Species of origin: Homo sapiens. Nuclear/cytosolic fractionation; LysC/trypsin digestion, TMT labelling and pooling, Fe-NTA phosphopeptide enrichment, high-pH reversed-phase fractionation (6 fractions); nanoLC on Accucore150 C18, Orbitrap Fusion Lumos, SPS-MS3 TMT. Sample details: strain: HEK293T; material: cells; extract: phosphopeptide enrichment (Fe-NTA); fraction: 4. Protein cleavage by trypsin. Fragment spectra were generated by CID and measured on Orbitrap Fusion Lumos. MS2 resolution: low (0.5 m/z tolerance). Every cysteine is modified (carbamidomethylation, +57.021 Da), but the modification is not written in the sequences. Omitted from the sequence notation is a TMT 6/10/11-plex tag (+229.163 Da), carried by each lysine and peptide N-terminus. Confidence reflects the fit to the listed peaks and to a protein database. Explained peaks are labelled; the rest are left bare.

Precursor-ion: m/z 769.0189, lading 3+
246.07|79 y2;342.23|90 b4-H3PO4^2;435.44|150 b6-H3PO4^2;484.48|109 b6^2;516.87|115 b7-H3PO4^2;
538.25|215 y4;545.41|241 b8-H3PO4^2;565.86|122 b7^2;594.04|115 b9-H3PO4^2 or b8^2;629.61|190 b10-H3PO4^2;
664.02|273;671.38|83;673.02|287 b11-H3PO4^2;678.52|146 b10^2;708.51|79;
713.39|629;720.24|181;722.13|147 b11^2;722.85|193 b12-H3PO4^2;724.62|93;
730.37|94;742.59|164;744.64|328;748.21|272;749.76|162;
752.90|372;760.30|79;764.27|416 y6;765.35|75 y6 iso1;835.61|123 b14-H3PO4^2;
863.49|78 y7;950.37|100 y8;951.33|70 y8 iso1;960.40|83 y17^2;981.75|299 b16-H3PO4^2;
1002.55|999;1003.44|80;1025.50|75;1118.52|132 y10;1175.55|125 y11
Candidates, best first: {"RPMS[Phospho]GEYGPASVPEYEAR": "99%"}
PTMs: phosphorylation on S4
Formula: C94[13C]4H151N25[15N]O34PS
Precursor error: -4.3 ppm
Explained intensity: 48%
Backbone bonds with an ion: 9 of 17
Protein match: Soluble lamin-associated protein of 75 kDa (FAM169A, Q9Y6X4)
Protein positions: 275-292
Species: Homo sapiens
Observed mass: 2304.035 Da
Residues the ladder does not order: P2-E6, P9-A10, P13-E14, Y15-E16, A17-R18